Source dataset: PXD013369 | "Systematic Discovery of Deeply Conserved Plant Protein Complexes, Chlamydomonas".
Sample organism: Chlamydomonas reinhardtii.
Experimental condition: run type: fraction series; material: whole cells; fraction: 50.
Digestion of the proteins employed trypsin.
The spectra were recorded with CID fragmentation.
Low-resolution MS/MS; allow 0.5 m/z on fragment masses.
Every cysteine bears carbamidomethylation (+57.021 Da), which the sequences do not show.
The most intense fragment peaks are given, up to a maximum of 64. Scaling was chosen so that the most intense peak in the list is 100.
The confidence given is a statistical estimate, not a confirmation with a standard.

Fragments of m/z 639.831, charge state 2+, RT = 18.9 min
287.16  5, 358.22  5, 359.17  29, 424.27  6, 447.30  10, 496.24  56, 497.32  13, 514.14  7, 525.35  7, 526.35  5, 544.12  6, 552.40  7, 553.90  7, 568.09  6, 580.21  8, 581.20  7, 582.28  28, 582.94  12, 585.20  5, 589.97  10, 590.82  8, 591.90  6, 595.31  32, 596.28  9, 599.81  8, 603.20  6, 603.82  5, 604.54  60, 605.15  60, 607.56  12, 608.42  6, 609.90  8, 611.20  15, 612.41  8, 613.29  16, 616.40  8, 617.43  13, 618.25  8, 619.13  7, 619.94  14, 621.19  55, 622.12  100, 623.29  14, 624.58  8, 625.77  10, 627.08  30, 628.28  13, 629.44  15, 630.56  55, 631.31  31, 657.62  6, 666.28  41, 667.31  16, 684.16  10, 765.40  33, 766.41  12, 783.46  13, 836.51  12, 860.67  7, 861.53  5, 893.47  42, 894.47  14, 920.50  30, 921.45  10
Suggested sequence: DGGGVGAVAVHPSR (0.99)
Chemical formula: C53H87N19O18
Theoretical neutral mass: 1277.6476 Da
Intensity explained: 45%
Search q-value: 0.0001
Measured neutral mass: 1277.647 Da
Order not fixed by the main ion series: P12-R14
Peak annotations:
m/z 496.24: y4
m/z 630.56: precursor-H2O^2
m/z 893.47: y9
m/z 666.28: y6
m/z 765.40: y7
m/z 595.31: y5
m/z 920.50: b11
m/z 359.17: y3
m/z 582.28: y13^2
m/z 667.31: y6 isotope
m/z 613.29: b8
m/z 894.47: y9 isotope
m/z 497.32: y4 isotope
m/z 783.46: b10
m/z 836.51: y8
m/z 766.41: y7 isotope
m/z 684.16: b9
m/z 921.45: b11 isotope
m/z 447.30: y9^2
m/z 596.28: y5 isotope
m/z 514.14: b7
m/z 525.35: y11^2
m/z 553.90: y12^2
m/z 358.22: a5
m/z 287.16: b4